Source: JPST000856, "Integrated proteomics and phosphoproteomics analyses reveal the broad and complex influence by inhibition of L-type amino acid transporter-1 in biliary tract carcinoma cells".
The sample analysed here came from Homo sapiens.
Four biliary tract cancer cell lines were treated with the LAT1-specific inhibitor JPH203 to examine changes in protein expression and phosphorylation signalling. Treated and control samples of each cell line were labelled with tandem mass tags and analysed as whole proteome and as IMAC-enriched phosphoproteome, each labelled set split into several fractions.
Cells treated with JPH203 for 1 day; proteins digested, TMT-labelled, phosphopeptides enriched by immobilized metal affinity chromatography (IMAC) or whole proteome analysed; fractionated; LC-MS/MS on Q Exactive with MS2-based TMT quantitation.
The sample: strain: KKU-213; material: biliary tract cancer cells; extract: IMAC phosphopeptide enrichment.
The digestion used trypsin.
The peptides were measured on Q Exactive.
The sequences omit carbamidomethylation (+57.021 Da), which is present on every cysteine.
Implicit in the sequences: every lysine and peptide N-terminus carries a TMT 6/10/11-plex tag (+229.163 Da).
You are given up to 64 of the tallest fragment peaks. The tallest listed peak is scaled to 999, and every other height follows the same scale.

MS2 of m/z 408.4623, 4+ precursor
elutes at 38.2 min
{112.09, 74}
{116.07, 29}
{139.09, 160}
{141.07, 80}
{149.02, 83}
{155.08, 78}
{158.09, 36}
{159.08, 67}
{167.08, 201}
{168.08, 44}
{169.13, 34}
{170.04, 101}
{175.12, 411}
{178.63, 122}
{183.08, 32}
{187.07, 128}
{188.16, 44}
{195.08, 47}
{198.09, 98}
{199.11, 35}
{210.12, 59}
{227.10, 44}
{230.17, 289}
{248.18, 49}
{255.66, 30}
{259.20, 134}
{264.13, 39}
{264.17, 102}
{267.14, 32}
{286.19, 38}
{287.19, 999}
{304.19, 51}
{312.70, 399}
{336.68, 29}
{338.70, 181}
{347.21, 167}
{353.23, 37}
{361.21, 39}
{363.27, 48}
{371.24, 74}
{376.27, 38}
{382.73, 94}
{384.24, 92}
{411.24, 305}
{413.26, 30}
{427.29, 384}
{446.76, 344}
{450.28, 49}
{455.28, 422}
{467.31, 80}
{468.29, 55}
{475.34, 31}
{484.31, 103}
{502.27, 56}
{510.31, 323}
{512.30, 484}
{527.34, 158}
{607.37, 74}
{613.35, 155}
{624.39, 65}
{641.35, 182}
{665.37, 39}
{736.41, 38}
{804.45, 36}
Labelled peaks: 175.12 -> y1, 527.34 -> y4, 264.17 -> y4++, 624.39 -> y5, 312.70 -> y5++, 287.19 -> b1, 384.24 -> b2, 455.28 -> b3, 512.30 -> b4, 641.35 -> b5, 158.09 -> y1-NH3, 413.26 -> y3-NH3, 510.31 -> y4-NH3, 255.66 -> y4-NH3++, 607.37 -> y5-NH3, 304.19 -> y5-NH3++, 347.21 -> y6-H3PO4++, 382.73 -> y7-H3PO4++, 411.24 -> y8-H3PO4++, 446.76 -> y9-H3PO4++, 259.20 -> a1, 427.29 -> a3, 484.31 -> a4, 613.35 -> a5, 159.08 -> internal-GE-CO, 187.07 -> internal-GE, 353.23 -> internal-PVR, 450.28 -> internal-PPVR, 112.09 -> imm(R-NH3), 230.17 -> tag ion
Ranked matches:
- GPAGEAGAS[+79.9663]PPVRR (confident, 99%)
Calculated monoisotopic mass: 1629.8191 Da; Error: +0.6 ppm; Intensity explained: 74%; Bond coverage: 8 of 13; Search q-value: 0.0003; From protein: Beta-2-syntrophin (SNTB2, Q13425); Protein positions: 102-115; Order taken from the database: A6-S9, P11-R13